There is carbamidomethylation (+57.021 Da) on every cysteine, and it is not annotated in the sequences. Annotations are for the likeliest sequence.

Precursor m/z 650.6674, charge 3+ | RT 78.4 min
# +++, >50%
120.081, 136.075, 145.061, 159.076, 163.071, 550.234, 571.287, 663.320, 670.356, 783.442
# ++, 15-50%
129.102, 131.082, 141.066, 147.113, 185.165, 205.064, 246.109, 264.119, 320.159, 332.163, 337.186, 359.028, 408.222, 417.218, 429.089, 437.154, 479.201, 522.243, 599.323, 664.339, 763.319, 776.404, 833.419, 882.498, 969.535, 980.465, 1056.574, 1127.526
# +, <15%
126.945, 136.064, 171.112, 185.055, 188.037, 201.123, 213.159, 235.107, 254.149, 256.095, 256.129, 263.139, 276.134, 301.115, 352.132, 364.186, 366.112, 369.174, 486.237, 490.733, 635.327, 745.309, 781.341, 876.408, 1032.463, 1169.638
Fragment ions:
y1-H2O	129.102
a2	131.082
Y immonium	136.075
b2-H2O	141.066
internal-GS	145.061
y1	147.113
b2	159.076
internal-VL-CO	185.165
internal-SL	201.123
internal-VL	213.159
internal-YA	235.107
a3	246.109
b3-H2O	256.095
internal-VY	263.139
y2-NH3	320.159
y2	337.186
internal-LSY	364.186
y3	408.222
y4	571.287
y5	670.356
b8-H2O	763.319
b8	781.341
y6	783.442
b9-H2O	876.408
y7	882.498
y8	969.535
y9	1056.574
y10	1169.638
Proposed sequence: GTDGSLSYLSSVLVYAW[Trp->Kynurenin]K - 0.90
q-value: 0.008
Observed mass: 1948.980 Da
Residues whose order the peaks leave open: G1-T2, D3-Y8

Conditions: Protease: trypsin. The peptide ions were fragmented by HCD.